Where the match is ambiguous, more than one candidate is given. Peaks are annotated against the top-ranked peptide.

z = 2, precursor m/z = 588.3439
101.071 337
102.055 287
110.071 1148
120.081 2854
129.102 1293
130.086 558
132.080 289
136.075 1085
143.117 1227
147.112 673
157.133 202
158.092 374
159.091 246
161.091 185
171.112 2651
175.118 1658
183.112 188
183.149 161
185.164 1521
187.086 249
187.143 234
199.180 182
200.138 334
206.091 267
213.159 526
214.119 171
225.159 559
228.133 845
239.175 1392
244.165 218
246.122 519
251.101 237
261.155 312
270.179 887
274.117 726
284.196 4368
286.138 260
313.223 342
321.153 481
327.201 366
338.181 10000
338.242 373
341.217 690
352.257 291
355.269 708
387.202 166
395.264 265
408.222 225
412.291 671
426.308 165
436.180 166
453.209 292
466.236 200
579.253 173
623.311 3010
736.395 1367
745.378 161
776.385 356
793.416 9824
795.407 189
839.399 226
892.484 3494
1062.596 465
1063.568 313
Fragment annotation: {"175.118": "y1 +R", "338.181": "y2 +Y", "453.209": "y3 +D", "623.311": "y5 +GL", "736.395": "y6 +L", "793.416": "y7 +G", "892.484": "y8 +V", "1062.596": "y10 +GL", "171.112": "b2 +LG", "284.196": "b3 +L", "158.092": "y1-17", "321.153": "y2-17", "436.180": "y3-17", "776.385": "y7-17", "143.117": "a2", "185.164": "internal LV-28", "213.159": "internal LV", "228.133": "internal GLG", "270.179": "internal GLV", "286.138": "internal GLD", "327.201": "internal GLVG", "341.217": "internal GLGL", "136.075": "Imm-Y"}
Candidates, best first:
- LGLVGLGLDYR, 0.99
Theoretical neutral mass: 1174.6710 Da | Intensity explained: 72% | Cleavages seen: 9 of 10 | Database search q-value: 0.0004

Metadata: Digestion enzyme: trypsin. The measurements were made on Q Exactive. Peaks come from MaxQuant's processed lists, in which most multiply charged fragments are given as 1+.